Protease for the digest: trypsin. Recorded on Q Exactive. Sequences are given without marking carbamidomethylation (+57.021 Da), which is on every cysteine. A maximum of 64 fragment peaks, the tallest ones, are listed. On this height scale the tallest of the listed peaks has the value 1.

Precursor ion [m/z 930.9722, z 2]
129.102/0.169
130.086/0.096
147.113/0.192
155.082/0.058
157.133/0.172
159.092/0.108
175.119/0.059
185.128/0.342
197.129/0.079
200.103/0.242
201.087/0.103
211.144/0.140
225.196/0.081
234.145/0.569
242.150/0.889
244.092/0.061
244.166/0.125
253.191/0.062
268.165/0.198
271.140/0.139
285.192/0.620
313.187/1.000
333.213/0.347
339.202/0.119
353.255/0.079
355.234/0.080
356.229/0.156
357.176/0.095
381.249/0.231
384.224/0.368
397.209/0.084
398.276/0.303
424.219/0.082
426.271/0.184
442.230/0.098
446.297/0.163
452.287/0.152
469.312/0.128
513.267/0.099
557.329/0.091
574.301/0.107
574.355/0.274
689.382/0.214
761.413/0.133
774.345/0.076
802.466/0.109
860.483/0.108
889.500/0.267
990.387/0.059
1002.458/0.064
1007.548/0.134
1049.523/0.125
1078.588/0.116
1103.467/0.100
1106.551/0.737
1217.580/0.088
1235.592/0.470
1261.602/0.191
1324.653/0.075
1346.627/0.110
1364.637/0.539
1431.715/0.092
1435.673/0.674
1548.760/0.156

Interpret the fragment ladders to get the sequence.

Converting the precursor at m/z 930.9722 (2+) to neutral mass gives 1859.930 Da.

y series, C-terminal residue first, counted from water plus a proton (19.018):
y1 147.113: +128.095 = K
y2 234.145: +87.032 = S
y3 333.213: +99.068 = V
y4 446.297: +113.084 = L/I
y5 574.355: +128.058 = Q
y6 689.382: +115.027 = D
y7 802.466: +113.084 = L/I
y8 889.500: +87.034 = S
y9 1049.523: +160.023 = C(+57.02)
y10 1106.551: +57.028 = G
y11 1235.592: +129.041 = E
y12 1364.637: +129.045 = E
y13 1435.673: +71.036 = A
y14 1548.760: +113.087 = L/I
Last y ion to MH+: 312.18 = an open gap

b ladder (N-terminus first), start = proton (1.007):
b2 185.128: +184.121 = possibly A + L/I
b3 242.150: +57.022 = G
b4 313.187: +71.037 = A
b5 426.271: +113.084 = L/I

These singly charged ions give only part of the sequence: [184.121 Da]GALAEEGCSLDQLVSK. Mass does not tell L from I, so L stands for either.

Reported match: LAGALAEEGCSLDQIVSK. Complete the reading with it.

LA accounts for the 184.121 gap (calc. 184.121).
Whole peptide: calculated 1859.930 Da, measured 1859.930.

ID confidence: 0.99
Assigned peaks: y1-H2O+ 129.102 | y1-NH3+ 130.086 | y1+ 147.113 | a2+ 157.133 | b2+ 185.128 | internal AGA 200.103 | internal AE 201.087 | y2+ 234.145 | b3+ 242.150 | internal DQ 244.092 | a4+ 285.192 | b4+ 313.187 | y3+ 333.213 | internal LDQ 357.176 | a5+ 398.276 | b5+ 426.271 | y4+ 446.297 | y5-NH3+ 557.329 | y5+ 574.355 | y6+ 689.382 | y7+ 802.466 | y8+ 889.500 | y9+ 1049.523 | y10+ 1106.551 | y11-H2O+ 1217.580 | y11+ 1235.592 | y12-H2O+ 1346.627 | y12+ 1364.637 | y13+ 1435.673 | y14+ 1548.760